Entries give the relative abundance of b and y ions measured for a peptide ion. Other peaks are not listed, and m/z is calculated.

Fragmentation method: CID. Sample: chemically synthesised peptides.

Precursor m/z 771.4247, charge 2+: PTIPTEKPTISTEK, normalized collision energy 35
276.155,1 [y2];
312.192,5 [b3];
377.203,3 [y3];
388.213,1 [y7++];
409.245,1 [b4];
452.261,1 [y8++];
464.235,8 [y4];
483.269,1 [b9++];
510.292,1 [b5];
516.782,1 [y9++];
567.306,2 [y10++];
577.319,3 [y5];
583.327,1 [b11++];
615.832,94 [y11++];
639.335,10 [b6];
672.374,37 [y12++];
678.367,2 [y6];
698.372,2 [b13++];
722.898,7 [y13++];
775.420,8 [y7];
864.483,1 [b8];
903.515,20 [y8];
965.530,1 [b9];
1032.557,5 [y9];
1078.614,9 [b10];
1133.605,7 [y10];
1165.646,3 [b11];
1230.658,100 [y11];
1266.694,2 [b12];
1343.742,2 [y12];
1395.737,3 [b13];
1444.789,1 [y13]

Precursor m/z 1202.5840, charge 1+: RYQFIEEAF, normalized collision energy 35
448.230,3 [b3];
595.299,6 [b4];
608.293,1 [y5];
708.383,11 [b5];
755.361,1 [y6];
837.425,82 [b6];
883.420,1 [y7];
966.468,100 [b7];
1037.505,37 [b8];
1046.483,1 [y8]

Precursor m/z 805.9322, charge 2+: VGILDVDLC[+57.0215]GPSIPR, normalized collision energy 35
270.181,4 [b3];
272.172,61 [y2];
383.265,4 [b4];
385.256,14 [y3];
450.242,1 [y8++];
472.288,2 [y4];
498.292,14 [b5];
557.290,2 [y10++];
569.341,54 [y5];
597.361,16 [b6];
626.362,100 [y6];
671.345,21 [y12++];
712.388,26 [b7];
727.887,8 [y13++];
756.398,3 [y14++];
786.393,68 [y7];
825.472,19 [b8];
899.477,38 [y8];
985.502,49 [b9];
1014.504,94 [y9];
1042.524,25 [b10];
1113.572,39 [y10];
1139.577,1 [b11];
1226.609,10 [b12];
1228.599,45 [y11];
1339.693,84 [b13];
1341.683,10 [y12];
1436.745,2 [b14];
1454.767,1 [y13];
1511.789,1 [y14]

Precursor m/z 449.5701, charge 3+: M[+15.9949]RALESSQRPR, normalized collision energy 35
175.119,1 [y1];
188.094,1 [b3++];
214.640,1 [y3++];
272.172,1 [y2];
278.669,1 [y4++];
304.144,1 [b2];
309.157,1 [b5++];
322.185,1 [y5++];
352.673,1 [b6++];
365.701,16 [y6++];
396.189,1 [b7++];
428.273,100 [y3];
430.223,1 [y7++];
460.219,1 [b8++];
486.765,1 [y8++];
488.265,1 [b4];
522.283,3 [y9++];
538.269,1 [b9++];
556.331,1 [y4];
586.796,1 [b10++];
600.334,1 [y10++];
617.308,5 [b5];
643.363,1 [y5];
704.340,1 [b6];
730.395,1 [y6];
791.372,1 [b7];
919.430,1 [b8]

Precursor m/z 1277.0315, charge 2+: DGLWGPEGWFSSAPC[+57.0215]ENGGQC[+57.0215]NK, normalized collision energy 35
421.186,1 [y3];
472.219,1 [b4];
529.241,1 [b5];
549.245,1 [y4];
606.266,17 [y5];
626.293,1 [b6];
661.267,1 [y12++];
663.288,3 [y6];
704.783,3 [y13++];
755.336,3 [b7];
777.331,4 [y7];
778.317,2 [y14++];
812.357,4 [b8];
871.357,1 [y15++];
906.373,5 [y8];
964.389,1 [y17++];
998.437,9 [b9];
1012.915,10 [y18++];
1041.426,49 [y19++];
1066.404,1 [y9];
1134.465,29 [y20++];
1145.505,20 [b10];
1163.457,100 [y10];
1191.007,2 [y21++];
1219.518,10 [y22++];
1232.537,18 [b11];
1234.494,31 [y11];
1319.569,6 [b12];
1321.526,18 [y12];
1390.606,28 [b13];
1408.558,29 [y13];
1487.659,1 [b14];
1555.626,23 [y14];
1647.690,2 [b15];
1741.706,6 [y15];
1776.732,2 [b16];
1798.727,9 [y16];
1890.775,2 [b17];
1927.770,1 [y17];
1947.797,1 [b18]

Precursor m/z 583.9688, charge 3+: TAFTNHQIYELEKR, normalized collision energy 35
173.092,4 [b2];
175.119,2 [y1];
216.632,2 [y3++];
273.174,1 [y4++];
303.214,8 [y2];
320.160,2 [b3];
400.688,1 [b7++];
419.227,9 [y6++];
421.208,4 [b4];
432.257,5 [y3];
457.230,2 [b8++];
535.251,5 [b5];
539.798,9 [y8++];
545.341,6 [y4];
603.283,3 [b10++];
608.328,5 [y9++];
659.825,4 [b11++];
665.349,9 [y10++];
672.310,2 [b6];
674.383,5 [y5];
715.873,39 [y11++];
724.346,4 [b12++];
788.394,2 [b13++];
789.407,100 [y12++];
800.369,2 [b7];
824.926,3 [y13++];
837.446,6 [y6];
913.453,2 [b8];
950.531,1 [y7];
1076.516,1 [b9];
1078.589,1 [y8];
1205.559,1 [b10];
1318.643,1 [b11];
1430.739,1 [y11];
1447.685,1 [b12]

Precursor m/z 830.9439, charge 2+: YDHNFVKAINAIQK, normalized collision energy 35
275.171,2 [y2];
279.098,1 [b2];
379.232,1 [y7++];
388.255,3 [y3];
416.156,3 [b3];
443.279,1 [y8++];
452.719,1 [b7++];
459.293,3 [y4];
488.238,1 [b8++];
492.814,1 [y9++];
530.199,5 [b4];
566.348,1 [y10++];
573.336,9 [y5];
623.369,6 [y11++];
637.320,4 [b11++];
677.268,12 [b5];
686.420,8 [y6];
691.899,100 [y12++];
693.862,8 [b12++];
749.412,8 [y13++];
757.457,27 [y7];
757.891,27 [b13++];
776.336,22 [b6];
885.552,18 [y8];
904.431,5 [b7];
975.468,4 [b8];
984.620,16 [y9];
1088.552,10 [b9];
1131.688,13 [y10];
1202.595,3 [b10];
1245.731,9 [y11];
1273.632,5 [b11];
1382.790,1 [y12];
1386.716,18 [b12];
1497.817,1 [y13];
1514.775,1 [b13]

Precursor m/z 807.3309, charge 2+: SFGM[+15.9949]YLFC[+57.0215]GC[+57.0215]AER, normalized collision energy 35
235.108,1 [b2];
292.129,3 [b3];
304.162,4 [y2];
375.199,6 [y3];
439.165,6 [b4];
450.179,1 [y7++];
535.229,6 [y4];
588.252,5 [y9++];
592.251,32 [y5];
602.228,8 [b5];
661.770,7 [y10++];
690.281,41 [y11++];
715.312,22 [b6];
752.281,59 [y6];
763.815,9 [y12++];
862.380,13 [b7];
899.350,100 [y7];
1012.434,46 [y8];
1022.411,11 [b8];
1079.432,4 [b9];
1175.497,31 [y9];
1239.463,4 [b10];
1310.500,3 [b11];
1322.533,1 [y10];
1379.554,6 [y11];
1439.543,9 [b12]

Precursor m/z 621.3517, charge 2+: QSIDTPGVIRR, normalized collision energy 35
175.119,1 [y1];
216.098,2 [b2];
300.701,2 [y5++];
329.182,2 [b3];
331.220,1 [y2];
349.227,3 [y6++];
399.751,100 [y7++];
444.209,10 [b4];
444.304,10 [y3];
457.264,2 [y8++];
513.806,5 [y9++];
534.296,2 [b10++];
543.373,3 [y4];
545.257,2 [b5];
557.322,7 [y10++];
600.394,9 [y5];
642.309,4 [b6];
697.447,5 [y6];
798.399,25 [b8];
798.494,25 [y7];
911.483,1 [b9];
913.521,1 [y8];
1026.605,3 [y9];
1067.584,3 [b10]

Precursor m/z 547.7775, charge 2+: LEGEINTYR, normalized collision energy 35
175.119,1 [y1];
243.134,27 [b2];
277.140,1 [y4++];
300.155,5 [b3];
333.682,1 [y5++];
338.182,5 [y2];
398.203,1 [y6++];
426.714,2 [y7++];
429.198,12 [b4];
439.230,6 [y3];
491.235,4 [y8++];
542.282,1 [b5];
553.273,15 [y4];
656.325,2 [b6];
666.357,29 [y5];
757.373,1 [b7];
795.400,4 [y6];
852.421,100 [y7];
920.436,1 [b8];
981.464,5 [y8]

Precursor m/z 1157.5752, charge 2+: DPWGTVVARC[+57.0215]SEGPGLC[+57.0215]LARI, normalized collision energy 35
399.166,1 [b3];
456.188,1 [b4];
472.324,1 [y4];
543.292,1 [y10++];
557.235,1 [b5];
615.290,1 [b11++];
632.355,1 [y5];
656.304,1 [b6];
679.812,1 [b12++];
744.874,1 [y13++];
745.439,1 [y6];
755.372,1 [b7];
756.849,1 [b14++];
785.359,1 [b15++];
802.460,1 [y7];
826.409,1 [b8];
829.927,1 [y15++];
879.461,1 [y16++];
899.513,1 [y8];
929.985,1 [y17++];
956.535,5 [y9];
958.496,1 [y18++];
982.510,1 [b9];
1013.977,1 [b19++];
1051.535,3 [y19++];
1092.028,2 [b20++];
1100.062,100 [y20++];
1142.541,1 [b10];
1172.609,1 [y11];
1229.573,1 [b11];
1332.640,1 [y12];
1358.616,2 [b12];
1415.637,1 [b13];
1488.741,1 [y13];
1512.690,1 [b14];
1559.778,1 [y14];
1682.796,1 [b16];
1842.826,1 [b17];
1955.910,1 [b18]

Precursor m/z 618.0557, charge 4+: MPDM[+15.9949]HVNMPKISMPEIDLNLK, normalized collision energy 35
229.101,4 [b2];
244.166,3 [y4++];
260.197,4 [y2];
314.615,4 [b5++];
344.127,3 [b3];
358.221,13 [y6++];
364.149,3 [b6++];
374.240,4 [y3];
421.170,6 [b7++];
437.540,3 [b11+++];
466.551,3 [b12+++];
467.599,5 [y12+++];
471.269,69 [y8++];
486.690,8 [b8++];
487.324,24 [y4];
491.163,5 [b4];
499.950,5 [y13+++];
510.231,14 [b13+++];
535.217,13 [b9++];
536.789,18 [y9++];
542.582,32 [b14+++];
543.630,36 [y14+++];
580.305,13 [y10++];
585.596,54 [b15+++];
599.264,27 [b10++];
602.351,100 [y5];
623.291,2 [b16+++];
628.222,7 [b5];
655.806,8 [b11++];
660.353,4 [y17+++];
699.322,14 [b12++];
699.328,14 [b18+++];
709.365,12 [y18+++];
715.435,43 [y6];
727.290,11 [b6];
737.342,18 [b19+++];
747.707,19 [y19+++];
749.421,14 [y13++];
764.843,60 [b13++];
775.037,22 [b20+++];
780.058,24 [y20+++];
813.369,18 [b14++];
814.941,9 [y14++];
841.333,11 [b7];
844.477,17 [y7];
871.963,9 [y15++];
877.890,29 [b15++];
921.497,3 [y16++];
934.432,4 [b16++];
941.530,24 [y8];
972.374,10 [b8];
991.946,5 [b17++];
1048.488,1 [b18++];
1063.544,1 [y18++];
1069.426,2 [b9];
1072.571,1 [y9];
1105.509,2 [b19++];
1121.057,1 [y19++];
1159.603,1 [y10];
1162.051,1 [b20++];
1169.584,1 [y20++];
1272.687,1 [y11];
1400.782,1 [y12];
1497.834,1 [y13];
1528.678,1 [b13];
1625.731,1 [b14]

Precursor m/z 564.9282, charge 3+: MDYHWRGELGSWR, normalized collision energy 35
175.119,4 [y1];
181.103,1 [y2++];
224.619,1 [y3++];
247.075,8 [b2];
253.130,1 [y4++];
274.102,1 [b4++];
361.198,1 [y2];
367.142,1 [b5++];
374.193,1 [y6++];
402.704,2 [y7++];
410.138,4 [b3];
445.192,8 [b6++];
448.230,4 [y3];
473.703,4 [b7++];
480.754,21 [y8++];
505.252,18 [y4];
538.224,12 [b8++];
547.197,39 [b4];
573.794,100 [y9++];
594.766,9 [b9++];
618.336,16 [y5];
623.277,3 [b10++];
642.323,72 [y10++];
666.793,2 [b11++];
723.855,73 [y11++];
733.276,5 [b5];
747.378,3 [y6];
759.833,2 [b12++];
781.368,70 [y12++];
804.400,10 [y7];
889.377,1 [b6];
946.399,1 [b7];
960.501,1 [y8];
1075.441,1 [b8];
1245.547,1 [b10];
1332.579,1 [b11]